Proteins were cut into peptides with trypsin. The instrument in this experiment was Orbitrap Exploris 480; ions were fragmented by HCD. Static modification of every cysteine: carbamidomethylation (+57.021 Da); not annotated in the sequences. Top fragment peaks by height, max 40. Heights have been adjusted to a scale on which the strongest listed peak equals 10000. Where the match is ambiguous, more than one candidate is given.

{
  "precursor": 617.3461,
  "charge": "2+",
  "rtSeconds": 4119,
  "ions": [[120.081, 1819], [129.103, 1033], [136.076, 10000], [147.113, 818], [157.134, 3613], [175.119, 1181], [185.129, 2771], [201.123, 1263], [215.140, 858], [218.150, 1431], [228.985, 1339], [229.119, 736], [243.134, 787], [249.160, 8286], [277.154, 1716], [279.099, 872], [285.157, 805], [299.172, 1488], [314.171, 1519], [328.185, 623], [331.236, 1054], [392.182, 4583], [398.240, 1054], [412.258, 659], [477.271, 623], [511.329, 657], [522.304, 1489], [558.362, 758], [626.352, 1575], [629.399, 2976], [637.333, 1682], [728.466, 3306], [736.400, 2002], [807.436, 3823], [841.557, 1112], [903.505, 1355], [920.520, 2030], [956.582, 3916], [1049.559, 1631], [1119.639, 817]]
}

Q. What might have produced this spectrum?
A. ALELAVDFSLR, probability 0.99

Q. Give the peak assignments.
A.
- y1+, 175.119
- y4+, 522.304
- y5+, 637.333
- y6+, 736.400
- y7+, 807.436
- y8+, 920.520
- y9+, 1049.559
- b2+, 185.129
- b3+, 314.171
- a2+, 157.134
- imm. F, 120.081

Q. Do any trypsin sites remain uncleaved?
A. Zero.